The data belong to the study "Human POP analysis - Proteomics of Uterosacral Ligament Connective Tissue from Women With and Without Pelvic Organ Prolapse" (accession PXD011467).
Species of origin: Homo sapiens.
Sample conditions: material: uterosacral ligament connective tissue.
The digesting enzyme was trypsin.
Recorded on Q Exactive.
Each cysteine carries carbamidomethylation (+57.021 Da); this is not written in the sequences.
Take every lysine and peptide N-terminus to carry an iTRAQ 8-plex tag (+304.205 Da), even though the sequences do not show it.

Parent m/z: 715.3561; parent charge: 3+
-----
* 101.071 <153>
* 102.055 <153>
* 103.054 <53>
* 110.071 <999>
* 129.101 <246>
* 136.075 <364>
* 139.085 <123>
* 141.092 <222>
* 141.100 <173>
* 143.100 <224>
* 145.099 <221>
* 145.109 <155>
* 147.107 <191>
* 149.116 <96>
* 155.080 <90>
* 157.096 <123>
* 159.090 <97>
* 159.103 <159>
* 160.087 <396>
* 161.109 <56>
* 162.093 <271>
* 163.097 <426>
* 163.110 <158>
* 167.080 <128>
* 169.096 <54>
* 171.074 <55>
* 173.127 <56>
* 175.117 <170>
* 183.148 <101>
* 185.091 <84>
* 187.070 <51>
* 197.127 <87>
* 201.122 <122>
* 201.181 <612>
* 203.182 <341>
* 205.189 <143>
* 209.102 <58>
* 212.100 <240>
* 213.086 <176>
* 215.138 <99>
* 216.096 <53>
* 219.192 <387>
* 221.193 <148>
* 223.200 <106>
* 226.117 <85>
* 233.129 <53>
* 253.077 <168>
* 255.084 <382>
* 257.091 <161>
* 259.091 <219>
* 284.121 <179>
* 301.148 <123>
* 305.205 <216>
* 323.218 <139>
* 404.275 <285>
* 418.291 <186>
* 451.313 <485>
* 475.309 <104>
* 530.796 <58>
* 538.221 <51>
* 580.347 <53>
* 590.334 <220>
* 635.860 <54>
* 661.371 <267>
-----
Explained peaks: nothing assigned
Best hit: no reliable match
Observed mass: 2143.046 Da